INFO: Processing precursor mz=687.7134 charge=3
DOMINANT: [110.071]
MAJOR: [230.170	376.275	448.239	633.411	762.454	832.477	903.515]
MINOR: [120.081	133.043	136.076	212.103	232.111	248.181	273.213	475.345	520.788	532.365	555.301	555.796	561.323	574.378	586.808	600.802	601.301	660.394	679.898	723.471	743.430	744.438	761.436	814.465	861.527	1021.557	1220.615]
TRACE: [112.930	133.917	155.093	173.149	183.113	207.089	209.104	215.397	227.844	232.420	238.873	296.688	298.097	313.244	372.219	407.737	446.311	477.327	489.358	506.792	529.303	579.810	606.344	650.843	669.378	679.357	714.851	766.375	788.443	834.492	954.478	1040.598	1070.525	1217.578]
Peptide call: [TMT6plex]-W[Dioxidation]IVTAAHC[Carbamidomethyl]VETGVK[TMT6plex] - 0.90
Mods: a TMT 6/10/11-plex tag on the N-terminus, dioxidation on W1, carbamidomethylation on C8 and a TMT 6/10/11-plex tag on K14
Calculated monoisotopic mass: 2060.1130 Da
Error: +2.6 ppm
Backbone bonds with an ion: 13 of 13
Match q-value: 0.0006
Source protein: Coagulation factor IX (F9, P00740)
Residues: 261-274
Protein's organism: Homo sapiens
Order taken from the database: none
Peak assignments: y1 = 376.275 | y2 = 475.345 | y3 = 532.365 | y4 = 633.411 | y5 = 762.454 | y6 = 861.527 | y7 = 1021.557 | y8 2+ = 579.810 | y10 2+ = 650.843 | b1 = 448.239 | b2 = 561.323 | b3 = 660.394 | b4 = 761.436 | b5 = 832.477 | b6 = 903.515 | b7 2+ = 520.788 | b8 2+ = 600.802 | b10 2+ = 714.851 | y5-H2O = 744.438 | b4-H2O = 743.430 | b5-H2O = 814.465 | int. AH = 209.104 | int. HC[Carbamidomethyl] = 298.097 | imm(H) = 110.071 | imm(C(cam)) = 133.043 | intact tag = 230.170

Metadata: Sample species: Homo sapiens. Experimental condition: material: vitreous humor. The peptides come from proteins digested with trypsin. Which instrument and fragmentation? Orbitrap Exploris 480 and HCD.